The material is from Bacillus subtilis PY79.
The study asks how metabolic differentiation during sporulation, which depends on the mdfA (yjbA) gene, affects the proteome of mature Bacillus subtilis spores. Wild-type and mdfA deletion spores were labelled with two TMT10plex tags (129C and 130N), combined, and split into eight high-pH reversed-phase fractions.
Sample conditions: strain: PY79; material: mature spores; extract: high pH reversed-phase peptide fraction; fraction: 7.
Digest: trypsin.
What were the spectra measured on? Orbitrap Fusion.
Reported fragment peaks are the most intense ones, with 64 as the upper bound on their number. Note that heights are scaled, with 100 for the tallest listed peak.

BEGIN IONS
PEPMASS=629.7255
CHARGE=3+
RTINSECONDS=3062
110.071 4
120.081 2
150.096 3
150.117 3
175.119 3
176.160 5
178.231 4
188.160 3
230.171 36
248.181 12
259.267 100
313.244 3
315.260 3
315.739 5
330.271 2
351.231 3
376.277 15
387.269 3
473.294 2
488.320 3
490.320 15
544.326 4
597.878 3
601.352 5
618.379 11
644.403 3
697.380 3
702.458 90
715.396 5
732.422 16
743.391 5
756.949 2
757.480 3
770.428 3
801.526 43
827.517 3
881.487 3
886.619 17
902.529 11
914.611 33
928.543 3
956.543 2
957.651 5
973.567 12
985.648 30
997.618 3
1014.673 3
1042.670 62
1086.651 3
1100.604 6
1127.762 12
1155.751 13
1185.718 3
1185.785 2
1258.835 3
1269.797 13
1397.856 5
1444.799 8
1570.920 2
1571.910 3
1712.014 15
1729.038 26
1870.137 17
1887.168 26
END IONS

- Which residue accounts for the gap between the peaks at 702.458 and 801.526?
  The interval measures 99.068 and matches valine (V), residue mass 99.068.

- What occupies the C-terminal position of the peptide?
  K (lysine).

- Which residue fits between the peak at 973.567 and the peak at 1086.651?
  The gap equals 113.084 and corresponds to leucine or isoleucine (L/I), which has a residue mass of 113.084.

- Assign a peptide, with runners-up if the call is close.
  {"(tmt)-K(tmt)DVIAGLNQNK(tmt)": "99%"}

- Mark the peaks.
  702.458: b2, 1042.670: b6, 801.526: b3, 230.171: whole tag, 914.611: b4, 985.648: b5, 1887.168: precursor, 886.619: a4, 732.422: y4, 376.277: y1, 490.320: y2, 1269.797: b8, 1155.751: b7, 973.567: y7, 1127.762: a7, 902.529: y6, 618.379: y3, 715.396: y4-NH3, 957.651: a5, 601.352: y3-NH3, 1397.856: b9, 1086.651: y8, 1014.673: a6, 1185.718: y9, 473.294: y2-NH3, 956.543: y7-NH3